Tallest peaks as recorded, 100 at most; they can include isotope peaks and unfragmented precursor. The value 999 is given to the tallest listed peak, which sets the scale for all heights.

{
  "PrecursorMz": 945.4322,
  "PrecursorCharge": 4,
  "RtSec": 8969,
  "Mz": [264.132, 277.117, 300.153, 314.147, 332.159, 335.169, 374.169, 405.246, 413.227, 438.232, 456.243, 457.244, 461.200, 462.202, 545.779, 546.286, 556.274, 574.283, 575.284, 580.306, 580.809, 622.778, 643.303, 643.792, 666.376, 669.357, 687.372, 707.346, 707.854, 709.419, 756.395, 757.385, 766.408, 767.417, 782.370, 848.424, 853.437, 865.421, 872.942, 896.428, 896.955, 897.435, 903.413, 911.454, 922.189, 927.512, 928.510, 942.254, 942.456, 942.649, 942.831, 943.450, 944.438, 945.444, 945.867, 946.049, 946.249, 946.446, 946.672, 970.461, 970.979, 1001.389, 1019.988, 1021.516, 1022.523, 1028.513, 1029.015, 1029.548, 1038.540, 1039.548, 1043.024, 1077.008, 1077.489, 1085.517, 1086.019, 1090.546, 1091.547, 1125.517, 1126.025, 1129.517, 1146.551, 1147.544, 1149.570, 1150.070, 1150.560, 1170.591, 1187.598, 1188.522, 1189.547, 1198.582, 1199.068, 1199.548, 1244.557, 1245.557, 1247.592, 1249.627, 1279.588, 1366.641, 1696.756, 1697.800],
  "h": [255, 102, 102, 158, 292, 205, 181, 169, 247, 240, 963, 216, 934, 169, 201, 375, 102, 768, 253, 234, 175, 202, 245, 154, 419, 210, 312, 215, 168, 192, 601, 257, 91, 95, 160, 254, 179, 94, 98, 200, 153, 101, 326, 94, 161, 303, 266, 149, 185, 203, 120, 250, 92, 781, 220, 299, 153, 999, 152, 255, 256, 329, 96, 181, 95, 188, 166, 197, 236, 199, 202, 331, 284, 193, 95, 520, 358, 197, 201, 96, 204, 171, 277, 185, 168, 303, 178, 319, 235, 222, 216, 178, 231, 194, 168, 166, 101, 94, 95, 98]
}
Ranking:
1. SPFEIIS[Phospho]PPAS[Phospho]PPEMVGQRVPSAPGQES[Phospho]PIPDPK [80%]
2. none of these [20%]
Neutral mass: 3777.700 Da
Ion assignments:
- 314.147: b3-H2O
- 332.159: b3
- 374.169: int PFE
- 438.232: y4-H2O
- 456.243: y4
- 457.244: y4 M+1
- 461.200: b4
- 462.202: b4 M+1
- 546.286: a5
- 556.274: b5-H2O
- 574.283: b5
- 575.284: b5 M+1
- 622.778: y11 2+
- 666.376: y6
- 669.357: b6-H2O
- 687.372: b6
- 756.395: b7-H3PO4
- 853.437: b8-H3PO4
- 970.461: y18 2+
- 1019.988: y19 2+
- 1077.008: y20-NH3 2+
- 1085.517: y20 2+
- 1086.019: y20 2+ M+1
- 1149.570: y22-H3PO4 2+
- 1150.070: y22-H3PO4 2+ M+1
- 1188.522: b11-H3PO4
- 1189.547: y22-H2O 2+
- 1244.557: y11
- 1245.557: y11 M+1

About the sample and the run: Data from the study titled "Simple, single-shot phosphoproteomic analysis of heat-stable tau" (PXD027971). Species listed for the study: Macaca mulatta and Rattus norvegicus. Sample conditions: material: dorsolateral prefrontal cortex; time: 25.3 years of age; age group: aged; extract: heat-stable fraction, TiO2 phosphopeptide enrichment. The proteins were cleaved with trypsin. Source instrument: Q Exactive.